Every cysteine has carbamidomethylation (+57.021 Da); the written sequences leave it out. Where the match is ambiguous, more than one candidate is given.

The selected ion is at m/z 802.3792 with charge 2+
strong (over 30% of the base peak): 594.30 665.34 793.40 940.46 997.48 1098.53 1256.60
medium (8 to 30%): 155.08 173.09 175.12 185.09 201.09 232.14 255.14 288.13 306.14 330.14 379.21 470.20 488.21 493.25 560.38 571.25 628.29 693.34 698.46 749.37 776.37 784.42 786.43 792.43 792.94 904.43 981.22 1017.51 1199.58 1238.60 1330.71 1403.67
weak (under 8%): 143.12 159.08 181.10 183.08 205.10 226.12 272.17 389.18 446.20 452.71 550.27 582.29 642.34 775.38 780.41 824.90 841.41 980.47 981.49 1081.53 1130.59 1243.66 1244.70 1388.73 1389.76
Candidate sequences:
1. EAFGTTGFQATNFGR [very strong, 99%]
Mods: none
Calculated monoisotopic mass: 1602.7427 Da
Precursor mass error: +0.7 ppm
Matched intensity: 65%
Species: Homo sapiens
Residues whose order the peaks leave open: E1-A2
What each peak is: 159.08 internal GT; 173.09 a2; 175.12 y1; 183.08 b2-H2O; 201.09 b2; 205.10 internal FG; 232.14 y2; 288.13 internal FGT-H2O; 306.14 internal FGT; 330.14 b3-H2O; 379.21 y3; 488.21 b5-H2O; 493.25 y4; 594.30 y5; 665.34 y6; 693.34 y13-H2O 2+; 775.38 y7-H2O; 776.37 y7-NH3; 793.40 y7; 940.46 y8; 997.48 y9; 1098.53 y10; 1199.58 y11; 1238.60 y12-H2O; 1256.60 y12; 1403.67 y13

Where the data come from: Biological source: Homo sapiens. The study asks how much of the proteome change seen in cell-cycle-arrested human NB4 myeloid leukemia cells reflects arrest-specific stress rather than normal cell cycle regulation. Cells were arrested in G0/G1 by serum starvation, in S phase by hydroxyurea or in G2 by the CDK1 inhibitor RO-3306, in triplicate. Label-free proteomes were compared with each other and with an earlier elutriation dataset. Sample details: strain: NB4; material: cells; medium: RPMI-1640; method: label-free nanoLC-MS/MS, Q Exactive, Top10 HCD. The peptide ions were fragmented by HCD.